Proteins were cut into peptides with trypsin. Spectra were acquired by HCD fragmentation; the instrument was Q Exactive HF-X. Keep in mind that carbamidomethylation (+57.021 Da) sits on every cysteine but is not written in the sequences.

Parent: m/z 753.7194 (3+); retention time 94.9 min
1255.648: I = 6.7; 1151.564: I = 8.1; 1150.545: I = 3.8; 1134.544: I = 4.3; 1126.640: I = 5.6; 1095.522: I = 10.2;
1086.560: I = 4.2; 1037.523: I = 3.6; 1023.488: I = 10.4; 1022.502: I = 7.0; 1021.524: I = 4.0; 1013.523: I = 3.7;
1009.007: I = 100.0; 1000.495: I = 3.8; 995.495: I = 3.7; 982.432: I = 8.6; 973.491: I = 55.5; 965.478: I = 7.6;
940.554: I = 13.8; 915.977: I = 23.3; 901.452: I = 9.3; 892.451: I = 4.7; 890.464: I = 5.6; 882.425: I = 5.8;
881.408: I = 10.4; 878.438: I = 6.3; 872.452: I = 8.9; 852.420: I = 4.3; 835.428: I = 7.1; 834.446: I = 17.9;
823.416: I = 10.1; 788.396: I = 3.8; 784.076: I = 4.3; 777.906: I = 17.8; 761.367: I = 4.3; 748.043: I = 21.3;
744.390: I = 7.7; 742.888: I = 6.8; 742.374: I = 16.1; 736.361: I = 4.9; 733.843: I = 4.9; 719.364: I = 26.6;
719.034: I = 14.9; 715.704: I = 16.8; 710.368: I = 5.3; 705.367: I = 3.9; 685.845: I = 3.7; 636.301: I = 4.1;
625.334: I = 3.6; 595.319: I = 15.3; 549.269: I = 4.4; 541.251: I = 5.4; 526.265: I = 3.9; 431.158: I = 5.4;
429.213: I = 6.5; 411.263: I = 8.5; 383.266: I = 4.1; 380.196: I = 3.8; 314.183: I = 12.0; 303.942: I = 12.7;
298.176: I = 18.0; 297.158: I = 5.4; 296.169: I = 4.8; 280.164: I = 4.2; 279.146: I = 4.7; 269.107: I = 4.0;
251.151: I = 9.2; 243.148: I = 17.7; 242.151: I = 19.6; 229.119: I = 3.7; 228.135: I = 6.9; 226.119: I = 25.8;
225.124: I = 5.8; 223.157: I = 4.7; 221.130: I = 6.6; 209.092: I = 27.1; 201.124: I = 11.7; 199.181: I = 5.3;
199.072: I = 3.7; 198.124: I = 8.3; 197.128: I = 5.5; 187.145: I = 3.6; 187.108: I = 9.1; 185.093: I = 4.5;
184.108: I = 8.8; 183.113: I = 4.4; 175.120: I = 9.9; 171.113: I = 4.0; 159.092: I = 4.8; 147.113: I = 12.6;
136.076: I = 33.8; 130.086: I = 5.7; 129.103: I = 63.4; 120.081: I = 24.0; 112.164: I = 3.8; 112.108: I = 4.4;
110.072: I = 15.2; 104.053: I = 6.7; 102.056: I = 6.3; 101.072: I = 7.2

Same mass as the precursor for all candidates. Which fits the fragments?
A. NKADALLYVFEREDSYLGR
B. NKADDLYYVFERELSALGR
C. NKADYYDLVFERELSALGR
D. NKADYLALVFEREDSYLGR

(D)
Count the b and y ions that match: 11 for A, 7 for B, 8 for C and 15 for D.

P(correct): 0.99
Fragment annotation: [(175.12, "y1"), (595.32, "y5"), (995.50, "y8"), (636.30, "y10++"), (685.85, "y11++"), (742.37, "y12++"), (777.91, "y13++"), (834.45, "y14++"), (915.98, "y15++"), (973.49, "y16++"), (1009.01, "y17++"), (715.70, "y18+++"), (243.15, "b2"), (314.18, "b3"), (429.21, "b4"), (705.37, "b6"), (1000.50, "y17-NH3++"), (226.12, "b2-NH3"), (296.17, "b3-H2O"), (297.16, "b3-NH3"), (872.45, "b8-NH3"), (748.04, "prec-NH3+++"), (171.11, "int(LG)"), (102.06, "immonium E"), (120.08, "immonium F"), (136.08, "immonium Y")]
Probably co-isolated: SPLIIFADCDLNK, 2+, precursor 753.39. Ions: y1 147.11, b2 185.09, b3 298.18, b4 411.26, y8 982.43, y9 1095.52